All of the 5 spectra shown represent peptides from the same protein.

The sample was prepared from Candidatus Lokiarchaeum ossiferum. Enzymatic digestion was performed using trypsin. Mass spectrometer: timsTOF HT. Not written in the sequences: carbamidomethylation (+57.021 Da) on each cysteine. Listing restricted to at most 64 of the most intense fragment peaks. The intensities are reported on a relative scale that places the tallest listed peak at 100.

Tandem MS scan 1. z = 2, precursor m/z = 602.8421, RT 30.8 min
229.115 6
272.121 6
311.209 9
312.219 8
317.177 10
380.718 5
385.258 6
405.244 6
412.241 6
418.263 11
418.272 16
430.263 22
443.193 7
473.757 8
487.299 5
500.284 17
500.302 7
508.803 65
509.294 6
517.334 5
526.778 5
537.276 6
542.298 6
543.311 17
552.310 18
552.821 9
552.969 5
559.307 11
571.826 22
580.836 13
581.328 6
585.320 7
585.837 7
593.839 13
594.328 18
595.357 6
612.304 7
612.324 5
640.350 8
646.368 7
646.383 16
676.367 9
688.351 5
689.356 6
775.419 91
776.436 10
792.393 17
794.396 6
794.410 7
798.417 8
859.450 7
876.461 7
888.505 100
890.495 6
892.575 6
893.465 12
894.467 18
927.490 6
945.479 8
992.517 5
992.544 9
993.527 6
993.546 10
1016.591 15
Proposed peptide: TSKLEEVTGLK - 99%
Assigned peaks: 418.263 (y4) | 517.334 (y5) | 646.383 (y6) | 775.419 (y7) | 888.505 (y8) | 1016.591 (y9) | 508.803 (y9^2+) | 552.310 (y10^2+) | 317.177 (b3) | 430.263 (b4) | 559.307 (b5) | 688.351 (b6) | 945.479 (b9) | 500.302 (y5-NH3) | 500.284 (y9-NH3^2+) | 543.311 (y10-H2O^2+) | 927.490 (b9-H2O) | 593.839 (prec-H2O^2+) | 594.328 (prec-NH3^2+)

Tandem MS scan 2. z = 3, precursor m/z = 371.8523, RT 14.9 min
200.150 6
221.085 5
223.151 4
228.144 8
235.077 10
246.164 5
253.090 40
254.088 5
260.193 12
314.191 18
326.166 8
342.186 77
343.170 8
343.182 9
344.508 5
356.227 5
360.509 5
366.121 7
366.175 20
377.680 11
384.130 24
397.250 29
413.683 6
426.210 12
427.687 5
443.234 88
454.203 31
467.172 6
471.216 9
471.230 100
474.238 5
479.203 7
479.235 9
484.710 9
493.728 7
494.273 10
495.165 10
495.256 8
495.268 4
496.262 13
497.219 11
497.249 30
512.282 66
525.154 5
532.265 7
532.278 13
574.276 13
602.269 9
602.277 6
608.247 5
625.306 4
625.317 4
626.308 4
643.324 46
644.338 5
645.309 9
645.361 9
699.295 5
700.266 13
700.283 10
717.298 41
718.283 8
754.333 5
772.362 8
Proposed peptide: RANEMDHLK - 99%
Assigned peaks: 260.193 (y2) | 397.250 (y3) | 512.282 (y4) | 643.324 (y5) | 772.362 (y6) | 479.235 (y8^2+) | 228.144 (b2) | 342.186 (b3) | 471.230 (b4) | 602.269 (b5) | 717.298 (b6) | 427.687 (b7^2+) | 494.273 (y4-H2O) | 495.256 (y4-NH3) | 625.317 (y5-H2O) | 626.308 (y5-NH3) | 377.680 (y6-H2O^2+) | 454.203 (b4-NH3) | 699.295 (b6-H2O) | 700.266 (b6-NH3) | 200.150 (a2) | 314.191 (a3) | 443.234 (a4) | 574.276 (a5) | 366.175 (prec-NH3^3+) | 253.090 (internal DH) | 384.130 (internal MDH) | 497.219 (internal MDHL)

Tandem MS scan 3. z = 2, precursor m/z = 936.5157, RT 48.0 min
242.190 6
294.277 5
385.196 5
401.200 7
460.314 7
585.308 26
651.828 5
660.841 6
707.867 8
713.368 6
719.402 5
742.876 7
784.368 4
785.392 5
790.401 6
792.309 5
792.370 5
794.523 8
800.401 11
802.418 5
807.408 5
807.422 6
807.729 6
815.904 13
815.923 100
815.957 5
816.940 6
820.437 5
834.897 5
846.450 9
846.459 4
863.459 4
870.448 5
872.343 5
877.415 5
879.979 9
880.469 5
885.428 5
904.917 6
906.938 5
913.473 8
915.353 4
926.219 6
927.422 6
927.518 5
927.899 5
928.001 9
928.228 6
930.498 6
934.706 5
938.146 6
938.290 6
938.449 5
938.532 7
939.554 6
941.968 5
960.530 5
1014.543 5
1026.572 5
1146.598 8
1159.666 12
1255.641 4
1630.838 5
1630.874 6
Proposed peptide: LKPMDQSLLQEELLSK - 99%
Assigned peaks: 460.314 (y4) | 846.459 (y7) | 1159.666 (y10) | 1630.838 (y14) | 815.923 (y14^2+) | 879.979 (y15^2+) | 242.190 (b2) | 585.308 (b5) | 713.368 (b6) | 800.401 (b7) | 1026.572 (b9) | 863.459 (b15^2+) | 807.408 (y14-NH3^2+) | 927.518 (prec-H2O^2+) | 928.001 (prec-NH3^2+)

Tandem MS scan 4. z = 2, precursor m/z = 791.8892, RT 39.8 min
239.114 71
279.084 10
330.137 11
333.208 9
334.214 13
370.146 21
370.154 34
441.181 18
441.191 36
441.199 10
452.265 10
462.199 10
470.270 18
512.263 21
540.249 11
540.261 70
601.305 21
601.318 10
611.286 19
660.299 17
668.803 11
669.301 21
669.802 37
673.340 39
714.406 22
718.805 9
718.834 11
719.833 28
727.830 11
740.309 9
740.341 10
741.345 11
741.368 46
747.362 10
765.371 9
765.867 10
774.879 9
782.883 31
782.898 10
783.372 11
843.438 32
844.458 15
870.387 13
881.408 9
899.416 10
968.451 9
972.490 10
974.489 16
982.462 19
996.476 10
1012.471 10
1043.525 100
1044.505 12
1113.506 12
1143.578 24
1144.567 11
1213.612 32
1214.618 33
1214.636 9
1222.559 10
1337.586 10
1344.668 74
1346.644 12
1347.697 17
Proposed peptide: THMAVAEELMHSVK - 99%
Assigned peaks: 333.208 (y3) | 470.270 (y4) | 601.318 (y5) | 714.406 (y6) | 843.438 (y7) | 972.490 (y8) | 1043.525 (y9) | 1213.612 (y11) | 1344.668 (y12) | 741.368 (y13^2+) | 239.114 (b2) | 370.154 (b3) | 441.191 (b4) | 540.261 (b5) | 611.286 (b6) | 740.341 (b7) | 982.462 (b9) | 1113.506 (b10) | 1337.586 (b12) | 669.301 (b12^2+) | 718.834 (b13^2+) | 452.265 (y4-H2O) | 660.299 (b12-H2O^2+) | 512.263 (a5) | 782.883 (prec-H2O^2+) | 783.372 (prec-NH3^2+) | 1214.618 (y11 isotope)

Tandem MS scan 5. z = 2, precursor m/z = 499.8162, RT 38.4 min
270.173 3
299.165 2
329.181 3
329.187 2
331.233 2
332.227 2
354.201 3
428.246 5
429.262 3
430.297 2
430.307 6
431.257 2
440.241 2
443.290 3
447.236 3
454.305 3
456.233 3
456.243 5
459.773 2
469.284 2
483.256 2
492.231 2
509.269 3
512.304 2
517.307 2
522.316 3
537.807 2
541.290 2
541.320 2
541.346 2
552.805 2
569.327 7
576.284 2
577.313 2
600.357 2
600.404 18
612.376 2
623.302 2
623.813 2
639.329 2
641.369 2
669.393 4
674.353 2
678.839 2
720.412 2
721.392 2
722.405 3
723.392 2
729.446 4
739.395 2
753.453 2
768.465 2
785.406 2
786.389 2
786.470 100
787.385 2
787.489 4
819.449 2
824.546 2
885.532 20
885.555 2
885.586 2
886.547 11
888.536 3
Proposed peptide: IVGEGIVLAK - 99%
Assigned peaks: 331.233 (y3) | 600.404 (y6) | 729.446 (y7) | 786.470 (y8) | 885.532 (y9) | 456.243 (b5) | 569.327 (b6) | 768.465 (y8-H2O) | 428.246 (a5)

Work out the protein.
Uncharacterized protein (NEF87_004051, A0ABY6HWK5).

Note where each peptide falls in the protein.
LKPMDQSLLQEELLSK (251-266), TSKLEEVTGLK (282-292), RANEMDHLK (377-385), THMAVAEELMHSVK (386-399), IVGEGIVLAK (443-452).

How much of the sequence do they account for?
60 of 488 residues (12%).